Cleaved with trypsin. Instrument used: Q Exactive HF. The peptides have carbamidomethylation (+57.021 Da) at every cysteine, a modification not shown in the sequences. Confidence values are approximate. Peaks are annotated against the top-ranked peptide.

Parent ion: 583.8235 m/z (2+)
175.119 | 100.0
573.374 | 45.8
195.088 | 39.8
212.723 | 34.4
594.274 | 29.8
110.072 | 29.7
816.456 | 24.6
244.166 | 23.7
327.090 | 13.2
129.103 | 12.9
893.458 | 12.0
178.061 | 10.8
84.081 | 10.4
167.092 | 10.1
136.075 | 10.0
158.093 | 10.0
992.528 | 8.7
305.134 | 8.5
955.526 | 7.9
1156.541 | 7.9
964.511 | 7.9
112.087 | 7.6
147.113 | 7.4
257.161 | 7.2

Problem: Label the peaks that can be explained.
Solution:
175.119: y_1 +R
573.374: y_5
816.456: y_7 +QD
195.088: b_2 +GH
594.274: b_5 +RQD
893.458: b_8 +LSV
992.528: b_9 +V
158.093: y_1-NH3
257.161: y_2-NH3
955.526: y_8-NH3
167.092: a_2
110.072: immonium H
112.087: immonium R-NH3

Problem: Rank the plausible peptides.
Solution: GHRQDLSVVR
Est. probability: 0.99

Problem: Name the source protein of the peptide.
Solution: Large ribosomal subunit protein bL21 (rplU, A0A1I7MTP4, Hyphomicrobium facile), residues 88 to 97.